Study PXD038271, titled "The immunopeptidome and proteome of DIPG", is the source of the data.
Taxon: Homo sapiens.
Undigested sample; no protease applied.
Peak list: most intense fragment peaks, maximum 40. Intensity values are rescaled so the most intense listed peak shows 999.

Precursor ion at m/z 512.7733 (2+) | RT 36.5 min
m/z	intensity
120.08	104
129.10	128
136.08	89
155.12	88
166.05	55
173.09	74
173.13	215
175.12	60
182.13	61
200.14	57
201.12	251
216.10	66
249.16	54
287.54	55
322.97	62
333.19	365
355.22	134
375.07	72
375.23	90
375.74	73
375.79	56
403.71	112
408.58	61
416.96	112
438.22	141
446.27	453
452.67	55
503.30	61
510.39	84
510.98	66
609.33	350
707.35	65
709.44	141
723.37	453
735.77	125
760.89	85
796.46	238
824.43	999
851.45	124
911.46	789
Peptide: LSTNYLGTR
Estimated probability: 99%
PTMs: none
Formula: C44H73N13O15
Calculated mass: 1023.5349 Da
Backbone bonds with an ion: 7 of 8
Organism: Homo sapiens
Precursor neutral mass: 1023.532 Da
Peak annotations: y(1)+ +R (175.12), y(3)+ +GT (333.19), y(4)+ +L (446.27), y(5)+ +Y (609.33), y(6)+ +N (723.37), y(7)+ +T (824.43), y(8)+ +S (911.46), b(2)+ +LS (201.12), y(7)-H2O++ (403.71), a(2)+ (173.13), int(TN) (216.10), imm(Y) (136.08)